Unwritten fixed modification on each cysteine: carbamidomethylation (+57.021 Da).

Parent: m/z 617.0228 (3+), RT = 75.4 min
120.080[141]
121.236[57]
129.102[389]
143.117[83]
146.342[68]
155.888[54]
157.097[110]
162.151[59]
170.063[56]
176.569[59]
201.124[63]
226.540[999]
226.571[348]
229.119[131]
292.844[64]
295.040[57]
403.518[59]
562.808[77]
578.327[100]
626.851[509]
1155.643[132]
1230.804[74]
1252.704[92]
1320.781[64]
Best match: GVLDIVPPGVLTGDNVRK, 60%
Fragment ions:
y11	1155.643
y11^2	578.327
y12	1252.704
y12^2	626.851
b2	157.097
a2	129.102

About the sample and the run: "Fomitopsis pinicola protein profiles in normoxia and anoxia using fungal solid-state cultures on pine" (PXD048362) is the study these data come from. Species sampled: Fomitopsis pinicola. Protease for the digest: trypsin. The data come from Orbitrap Exploris 480.